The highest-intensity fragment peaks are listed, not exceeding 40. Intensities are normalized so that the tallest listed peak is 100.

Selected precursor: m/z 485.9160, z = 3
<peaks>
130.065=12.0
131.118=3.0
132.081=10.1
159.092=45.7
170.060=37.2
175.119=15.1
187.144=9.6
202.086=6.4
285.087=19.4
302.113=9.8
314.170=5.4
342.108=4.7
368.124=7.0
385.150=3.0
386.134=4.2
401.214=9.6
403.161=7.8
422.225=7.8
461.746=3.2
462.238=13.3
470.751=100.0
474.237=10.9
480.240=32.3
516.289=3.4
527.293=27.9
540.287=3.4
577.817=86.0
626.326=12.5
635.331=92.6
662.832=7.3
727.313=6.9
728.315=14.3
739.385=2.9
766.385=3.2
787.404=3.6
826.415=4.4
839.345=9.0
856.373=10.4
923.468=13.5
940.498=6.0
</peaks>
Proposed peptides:
1. WDTLPSAQRPER 0.99
PTMs: none; Calculated mass: 1454.7266 Da; Mass error: -0.3 ppm; Intensity explained: 73%; Bond coverage: 7 of 11; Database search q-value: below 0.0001; From protein: 3-isopropylmalate dehydrogenase (CHLRE_07g325400v5, A8I7N8); Residues: 119-130
Explained peaks:
  175.12 y1
  401.21 y3
  422.23 y7²⁺
  940.50 y8
  470.75 y8²⁺
  527.29 y9²⁺
  577.82 y10²⁺
  635.33 y11²⁺
  302.11 b2
  403.16 b3
  540.29 y4-NH3
  739.39 y6-NH3
  826.42 y7-NH3
  923.47 y8-NH3
  461.75 y8-H2O²⁺
  462.24 y8-NH3²⁺
  626.33 y11-H2O²⁺
  385.15 b3-H2O
  480.24 precursor-NH3³⁺
  159.09 imm W

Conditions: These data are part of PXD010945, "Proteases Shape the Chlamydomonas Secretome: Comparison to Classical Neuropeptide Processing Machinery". The sample under study is from Chlamydomonas reinhardtii. The sample: material: soluble secretome of mating gametes; extract: SDS-PAGE gel slice, tryptic digest. Cleavage enzyme: trypsin. The instrument in this experiment was Orbitrap Fusion.